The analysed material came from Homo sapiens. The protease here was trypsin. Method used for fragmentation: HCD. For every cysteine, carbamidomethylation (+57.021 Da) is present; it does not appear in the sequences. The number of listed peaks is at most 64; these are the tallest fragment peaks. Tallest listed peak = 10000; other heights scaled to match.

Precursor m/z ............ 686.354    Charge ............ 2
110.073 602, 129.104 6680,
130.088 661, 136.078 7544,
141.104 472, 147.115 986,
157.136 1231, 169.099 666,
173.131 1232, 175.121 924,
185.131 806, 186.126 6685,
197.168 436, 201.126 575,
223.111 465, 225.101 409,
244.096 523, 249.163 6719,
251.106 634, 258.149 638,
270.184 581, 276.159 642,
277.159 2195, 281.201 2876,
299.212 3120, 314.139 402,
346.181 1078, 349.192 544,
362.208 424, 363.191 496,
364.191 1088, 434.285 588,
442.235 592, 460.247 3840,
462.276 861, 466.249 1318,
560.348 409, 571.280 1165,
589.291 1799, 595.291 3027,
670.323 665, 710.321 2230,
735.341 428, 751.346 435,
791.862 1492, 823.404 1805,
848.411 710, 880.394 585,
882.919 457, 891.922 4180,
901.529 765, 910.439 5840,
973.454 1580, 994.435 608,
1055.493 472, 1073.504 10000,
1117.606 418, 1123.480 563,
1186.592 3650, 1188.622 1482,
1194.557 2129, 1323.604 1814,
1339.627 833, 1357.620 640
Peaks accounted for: {"imm Y": 136.078, "b2-NH3": 169.099, "internal-SL-CO": 173.131, "y1": 175.121, "b2": 186.126, "internal-SL": 201.126, "internal-YS-CO": 223.111, "internal-IY-CO": 249.163, "internal-YS": 251.106, "internal-IY": 277.159, "b3-H2O": 281.201, "b3": 299.212, "internal-IYS-H2O": 346.181, "internal-IYS": 364.191, "a4": 434.285, "b4": 462.276, "y4": 466.249, "y5": 595.291, "y6": 710.321, "y7": 823.404, "y8": 910.439, "y9-H2O": 1055.493, "y9": 1073.504, "y10": 1186.592}
Likeliest peptide: GKIYSLN(+0.98)EGYAR
Posterior probability: 99%
Mods: deamidation on N7
Formula: C61H94N16O20
Cleavages seen: 8 of 11
Protein: Fructose-1,6-bisphosphatase 1 (FBP1, P09467)
Location: 207-218
Protein's organism: Homo sapiens
Order not shown by the fragments: G1-K2, G9-A11